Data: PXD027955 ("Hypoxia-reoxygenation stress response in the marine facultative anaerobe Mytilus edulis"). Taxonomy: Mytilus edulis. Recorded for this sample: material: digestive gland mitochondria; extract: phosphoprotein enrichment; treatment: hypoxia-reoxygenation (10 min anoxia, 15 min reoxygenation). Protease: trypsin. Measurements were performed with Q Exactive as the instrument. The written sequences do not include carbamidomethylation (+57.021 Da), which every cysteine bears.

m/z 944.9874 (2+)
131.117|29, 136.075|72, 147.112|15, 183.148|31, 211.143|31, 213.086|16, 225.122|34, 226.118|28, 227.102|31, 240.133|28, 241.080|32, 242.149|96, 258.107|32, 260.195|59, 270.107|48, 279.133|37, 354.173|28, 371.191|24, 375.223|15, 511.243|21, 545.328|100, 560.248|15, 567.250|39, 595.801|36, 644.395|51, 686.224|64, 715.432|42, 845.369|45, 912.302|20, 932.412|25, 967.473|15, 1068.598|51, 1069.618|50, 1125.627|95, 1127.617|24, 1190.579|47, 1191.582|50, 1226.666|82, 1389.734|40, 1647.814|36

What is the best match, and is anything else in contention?
LQEEYTGPQQAVGLDIK
Certainty: 99%

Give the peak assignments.
147.112 = y1; 260.195 = y2; 375.223 = y3; 545.328 = y5; 644.395 = y6; 715.432 = y7; 1068.598 = y10; 1125.627 = y11; 1226.666 = y12; 1389.734 = y13; 1647.814 = y15; 242.149 = b2; 371.191 = b3; 225.122 = b2-NH3; 226.118 = int(PQ); 258.107 = int(QE); 354.173 = int(PQQ); 136.075 = immonium Y

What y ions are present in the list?
y1, y2, y3, y5, y6, y7, y10, y11, y12, y13 and y15.

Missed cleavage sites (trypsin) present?
The peptide contains none.

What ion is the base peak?
mz=545.328; ion=y5; description=the last 5 residues (GLDIK), charge 1+

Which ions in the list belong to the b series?
b2 and b3.